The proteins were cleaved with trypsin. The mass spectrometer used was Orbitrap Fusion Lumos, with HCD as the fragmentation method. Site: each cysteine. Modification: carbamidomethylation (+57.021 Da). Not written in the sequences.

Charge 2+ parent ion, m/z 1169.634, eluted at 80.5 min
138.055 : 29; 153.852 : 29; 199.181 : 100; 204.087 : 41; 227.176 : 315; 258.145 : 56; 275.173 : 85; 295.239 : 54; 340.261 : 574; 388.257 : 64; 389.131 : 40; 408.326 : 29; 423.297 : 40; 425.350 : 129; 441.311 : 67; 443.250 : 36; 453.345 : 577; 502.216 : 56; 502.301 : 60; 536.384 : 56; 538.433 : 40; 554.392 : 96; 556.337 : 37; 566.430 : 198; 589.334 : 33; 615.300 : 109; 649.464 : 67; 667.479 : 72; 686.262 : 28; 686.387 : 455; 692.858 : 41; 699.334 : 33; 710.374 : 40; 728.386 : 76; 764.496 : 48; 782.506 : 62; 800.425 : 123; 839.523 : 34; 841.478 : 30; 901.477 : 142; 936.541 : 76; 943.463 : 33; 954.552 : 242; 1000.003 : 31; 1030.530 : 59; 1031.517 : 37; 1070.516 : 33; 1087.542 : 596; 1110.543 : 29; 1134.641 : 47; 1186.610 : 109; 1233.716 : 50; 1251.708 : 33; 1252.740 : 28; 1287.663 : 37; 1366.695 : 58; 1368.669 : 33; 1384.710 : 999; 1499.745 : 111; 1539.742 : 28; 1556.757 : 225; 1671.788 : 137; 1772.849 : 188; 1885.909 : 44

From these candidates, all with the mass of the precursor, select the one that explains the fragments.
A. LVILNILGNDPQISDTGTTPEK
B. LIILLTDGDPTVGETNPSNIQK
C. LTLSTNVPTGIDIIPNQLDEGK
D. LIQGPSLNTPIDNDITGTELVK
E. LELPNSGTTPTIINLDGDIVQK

LIILLTDGDPTVGETNPSNIQK, labeled B.

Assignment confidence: 0.99
Fragment matches: 199.181 is a2+ | 227.176 is b2+ | 258.145 is y2-NH3+ | 275.173 is y2+ | 340.261 is b3+ | 388.257 is y3+ | 389.131 is internal TDGD | 425.350 is a4+ | 441.311 is internal ILLT | 443.250 is internal LLTD | 453.345 is b4+ | 502.301 is y4+ | 538.433 is a5+ | 566.430 is b5+ | 589.334 is y5+ | 649.464 is b6-H2O+ | 667.479 is b6+ | 686.387 is y6+ | 692.858 is y13++ | 764.496 is b7-H2O+ | 782.506 is b7+ | 800.425 is y7+ | 839.523 is b8+ | 901.477 is y8+ | 936.541 is b9-H2O+ | 943.463 is y18++ | 954.552 is b9+ | 1000.003 is y19++ | 1030.530 is y9+ | 1070.516 is y10-NH3+ | 1087.542 is y10+ | 1134.641 is b11-H2O+ | 1186.610 is y11+ | 1233.716 is b12-H2O+ | 1287.663 is y12+ | 1366.695 is y13-H2O+ | 1384.710 is y13+ | 1499.745 is y14+ | 1539.742 is y15-NH3+ | 1556.757 is y15+ | 1671.788 is y16+ | 1772.849 is y17+ | 1885.909 is y18+